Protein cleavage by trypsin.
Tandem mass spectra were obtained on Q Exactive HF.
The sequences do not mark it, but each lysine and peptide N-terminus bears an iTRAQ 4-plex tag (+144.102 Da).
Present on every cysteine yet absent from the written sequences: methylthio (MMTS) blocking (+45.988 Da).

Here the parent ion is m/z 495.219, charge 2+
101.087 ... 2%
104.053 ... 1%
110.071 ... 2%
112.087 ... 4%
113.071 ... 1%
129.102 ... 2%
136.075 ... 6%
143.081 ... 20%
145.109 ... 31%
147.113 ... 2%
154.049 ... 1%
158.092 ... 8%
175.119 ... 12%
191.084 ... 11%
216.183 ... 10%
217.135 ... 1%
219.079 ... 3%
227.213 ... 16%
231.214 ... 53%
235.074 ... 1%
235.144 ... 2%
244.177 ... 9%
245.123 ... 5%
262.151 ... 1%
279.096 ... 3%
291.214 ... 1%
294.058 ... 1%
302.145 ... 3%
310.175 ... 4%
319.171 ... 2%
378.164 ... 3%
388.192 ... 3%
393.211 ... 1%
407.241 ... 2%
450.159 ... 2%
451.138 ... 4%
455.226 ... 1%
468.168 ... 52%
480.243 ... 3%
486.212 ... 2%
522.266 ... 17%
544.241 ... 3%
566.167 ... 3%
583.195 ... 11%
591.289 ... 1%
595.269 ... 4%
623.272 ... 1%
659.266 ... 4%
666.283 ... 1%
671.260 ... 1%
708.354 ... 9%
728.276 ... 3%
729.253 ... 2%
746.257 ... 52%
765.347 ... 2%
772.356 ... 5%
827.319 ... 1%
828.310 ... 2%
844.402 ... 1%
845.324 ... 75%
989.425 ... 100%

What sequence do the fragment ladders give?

Precursor m/z 495.219, charge 2+, neutral mass 988.423 Da.

y ladder, read from the C-terminal end, beginning with water plus a proton (19.018):
y1 175.119: +156.101 = R
y2 262.151: +87.032 = S
y3 319.171: +57.020 = G
y4 468.168: +148.997 = C(+45.99)
y5 583.195: +115.027 = D
y6 746.257: +163.062 = Y
How far from the last y ion to MH+? 243.17 = V with the terminal +144.10

b series, read from the N-terminus, beginning at a proton (1.007):
b1 244.177: +243.170 = V with the terminal +144.10
b2 407.241: +163.064 = Y
b3 522.266: +115.025 = D
b4 671.260: +148.994 = C(+45.99)
Final b -> MH+ less water: 300.16 = a stretch that the mass alone does not identify

The matching peptide is VYDCGSR; 988.423 Da is its calculated mass.

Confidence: 0.99
Annotated peaks: 175.119 = y1 | 262.151 = y2 | 319.171 = y3 | 468.168 = y4 | 583.195 = y5 | 746.257 = y6 | 244.177 = b1 | 407.241 = b2 | 522.266 = b3 | 671.260 = b4 | 158.092 = y1-NH3 | 245.123 = y2-NH3 | 302.145 = y3-NH3 | 450.159 = y4-H2O | 451.138 = y4-NH3 | 566.167 = y5-NH3 | 216.183 = a1 | 486.212 = precursor-H2O++ | 989.425 = precursor | 294.058 = internal CGS | 112.087 = Imm-R-NH3 | 136.075 = Imm-Y | 145.109 = whole tag